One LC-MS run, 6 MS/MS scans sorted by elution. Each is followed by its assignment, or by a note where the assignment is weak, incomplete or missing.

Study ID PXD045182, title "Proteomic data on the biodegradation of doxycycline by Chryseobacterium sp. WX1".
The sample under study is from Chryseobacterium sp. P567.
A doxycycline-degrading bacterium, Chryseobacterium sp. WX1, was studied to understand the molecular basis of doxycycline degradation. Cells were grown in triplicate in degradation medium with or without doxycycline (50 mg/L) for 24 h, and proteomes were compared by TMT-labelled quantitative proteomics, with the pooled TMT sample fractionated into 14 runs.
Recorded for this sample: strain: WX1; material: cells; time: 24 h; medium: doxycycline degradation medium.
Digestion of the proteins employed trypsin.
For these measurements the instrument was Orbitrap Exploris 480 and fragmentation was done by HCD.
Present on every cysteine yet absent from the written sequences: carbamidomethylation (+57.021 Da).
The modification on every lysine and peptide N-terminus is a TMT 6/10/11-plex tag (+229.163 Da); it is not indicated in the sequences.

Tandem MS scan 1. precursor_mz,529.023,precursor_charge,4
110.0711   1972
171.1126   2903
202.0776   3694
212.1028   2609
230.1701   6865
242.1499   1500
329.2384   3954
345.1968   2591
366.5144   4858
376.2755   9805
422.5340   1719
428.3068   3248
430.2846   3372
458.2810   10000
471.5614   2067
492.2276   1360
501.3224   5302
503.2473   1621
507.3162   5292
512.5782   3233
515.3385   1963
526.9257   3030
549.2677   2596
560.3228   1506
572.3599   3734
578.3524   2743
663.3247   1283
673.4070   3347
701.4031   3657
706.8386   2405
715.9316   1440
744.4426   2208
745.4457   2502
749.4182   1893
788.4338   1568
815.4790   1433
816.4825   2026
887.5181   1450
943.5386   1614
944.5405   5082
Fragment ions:
y1 376.2755
y2 507.3162
y3 578.3524
y5 749.4182
y10²⁺ 663.3247
y11²⁺ 706.8386
b1 329.2384
b2 428.3068
b3 515.3385
b4 572.3599
b5 701.4031
b6 788.4338
a5 673.4070
cleaved tag 230.1701
Top candidate: VVSGESVEPNVGNAMK + a calcium ion in place of two protons (+37.947 Da) (site open) (0.90)

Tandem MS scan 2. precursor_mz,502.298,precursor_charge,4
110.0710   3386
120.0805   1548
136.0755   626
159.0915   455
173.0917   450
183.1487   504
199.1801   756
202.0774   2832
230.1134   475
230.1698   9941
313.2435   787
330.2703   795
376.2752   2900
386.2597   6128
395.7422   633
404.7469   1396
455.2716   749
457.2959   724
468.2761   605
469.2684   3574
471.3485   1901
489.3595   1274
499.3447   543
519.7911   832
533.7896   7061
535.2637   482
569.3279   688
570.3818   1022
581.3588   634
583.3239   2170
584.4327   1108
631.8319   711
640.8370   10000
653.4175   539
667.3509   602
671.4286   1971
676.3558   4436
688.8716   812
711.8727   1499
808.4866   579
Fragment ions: -
Top candidate: unknown

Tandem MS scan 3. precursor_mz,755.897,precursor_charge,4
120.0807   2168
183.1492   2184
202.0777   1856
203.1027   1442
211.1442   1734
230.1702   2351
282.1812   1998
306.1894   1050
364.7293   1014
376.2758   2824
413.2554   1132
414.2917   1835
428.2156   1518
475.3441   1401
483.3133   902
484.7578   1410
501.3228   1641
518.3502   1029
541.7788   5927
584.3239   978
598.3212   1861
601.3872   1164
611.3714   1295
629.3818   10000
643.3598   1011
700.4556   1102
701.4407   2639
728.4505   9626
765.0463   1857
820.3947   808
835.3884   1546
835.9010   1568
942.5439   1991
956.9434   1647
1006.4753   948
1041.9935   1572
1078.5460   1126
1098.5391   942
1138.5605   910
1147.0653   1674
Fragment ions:
y1 376.2758
y2 475.3441
y4 701.4407
y7 942.5439
y15²⁺ 956.9434
y16²⁺ 1006.4753
y17²⁺ 1041.9935
y18²⁺ 1098.5391
y19²⁺ 1147.0653
b2 414.2917
b3 501.3228
b4 629.3818
b5 728.4505
y19-NH3²⁺ 1138.5605
b3-H2O 483.3133
b4-H2O 611.3714
a4 601.3872
a5 700.4556
internal-PL-CO 183.1492
internal-PL 211.1442
internal-PLA 282.1812
cleaved tag 230.1702
Top candidate: AISQVPLAVNEPVNSYEPGSPEVK with a calcium ion in place of two protons (+37.947 Da) (unlocalised) (0.90)

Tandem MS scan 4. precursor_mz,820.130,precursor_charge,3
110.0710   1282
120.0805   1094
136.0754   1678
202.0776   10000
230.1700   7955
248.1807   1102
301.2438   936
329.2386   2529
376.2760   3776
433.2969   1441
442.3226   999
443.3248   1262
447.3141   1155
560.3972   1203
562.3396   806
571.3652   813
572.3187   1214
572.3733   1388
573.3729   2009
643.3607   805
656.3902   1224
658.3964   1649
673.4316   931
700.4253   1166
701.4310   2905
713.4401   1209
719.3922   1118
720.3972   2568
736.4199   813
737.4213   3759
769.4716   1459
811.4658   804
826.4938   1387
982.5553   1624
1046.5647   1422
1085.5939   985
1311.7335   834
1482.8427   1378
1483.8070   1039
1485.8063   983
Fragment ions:
y1 376.2760
y2 433.2969
y3 562.3396
y5 720.3972
y8 1046.5647
b4 656.3902
b5 769.4716
b6 826.4938
b8 1085.5939
y12-H2O 1483.8070
cleaved tag 230.1700
Top candidate: AQNIIGMQLITPQTSAEGK (0.99)

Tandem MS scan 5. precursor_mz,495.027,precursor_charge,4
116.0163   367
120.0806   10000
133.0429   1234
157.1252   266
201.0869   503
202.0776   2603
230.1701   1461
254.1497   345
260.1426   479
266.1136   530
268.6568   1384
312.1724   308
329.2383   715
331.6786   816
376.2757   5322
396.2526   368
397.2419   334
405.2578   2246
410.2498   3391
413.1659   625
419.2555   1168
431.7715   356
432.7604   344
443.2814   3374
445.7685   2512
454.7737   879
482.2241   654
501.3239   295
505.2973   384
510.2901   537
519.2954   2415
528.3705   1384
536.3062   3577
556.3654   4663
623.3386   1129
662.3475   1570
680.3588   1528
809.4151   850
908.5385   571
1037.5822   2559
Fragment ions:
y1 376.2757
y2 536.3062
y2²⁺ 268.6568
y3 623.3386
y3²⁺ 312.1724
y4 680.3588
b1 329.2383
b2 443.2814
b3 556.3654
b7 908.5385
b8 1037.5822
y2-NH3²⁺ 260.1426
y4-H2O 662.3475
y4-H2O²⁺ 331.6786
y5-H2O 809.4151
a3 528.3705
internal-AE 201.0869
internal-PTT(-18.01)AE 482.2241
Imm-F 120.0806
Imm-C(cam) 133.0429
cleaved tag 230.1701
Top candidate: VNLPTT(-18.01)AEIFGSCK (0.45); VNLPT(-18.01)TAEIFGSCK (0.40)
The site of the modification is ambiguous.

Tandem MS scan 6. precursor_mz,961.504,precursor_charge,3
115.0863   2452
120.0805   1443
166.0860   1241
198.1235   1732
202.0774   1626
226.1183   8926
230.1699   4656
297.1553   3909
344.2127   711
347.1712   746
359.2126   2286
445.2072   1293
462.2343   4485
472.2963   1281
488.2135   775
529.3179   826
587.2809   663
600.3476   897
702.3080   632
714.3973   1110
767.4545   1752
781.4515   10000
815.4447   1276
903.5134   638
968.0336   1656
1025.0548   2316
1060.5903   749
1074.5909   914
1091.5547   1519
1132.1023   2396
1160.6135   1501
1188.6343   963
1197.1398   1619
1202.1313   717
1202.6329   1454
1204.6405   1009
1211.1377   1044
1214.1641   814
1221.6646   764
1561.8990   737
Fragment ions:
y1 166.0860
y4 462.2343
b1 359.2126
b2 472.2963
b3 529.3179
b5 714.3973
b6 815.4447
b8 1091.5547
b9 1204.6405
b10 1561.8990
b10²⁺ 781.4515
b12²⁺ 903.5134
b13²⁺ 968.0336
b14²⁺ 1025.0548
b15²⁺ 1074.5909
b16²⁺ 1132.1023
b17²⁺ 1160.6135
b18²⁺ 1211.1377
y3-H2O 347.1712
y4-NH3 445.2072
b18-H2O²⁺ 1202.1313
b18-NH3²⁺ 1202.6329
internal-PQ-CO 198.1235
internal-PQ 226.1183
internal-PQA 297.1553
internal-PFEN 488.2135
internal-PFENV 587.2809
internal-PFENVD 702.3080
Imm-F 120.0805
cleaved tag 230.1699
Top candidate: EIGANTFELKPFENVDGTPQAF (0.99)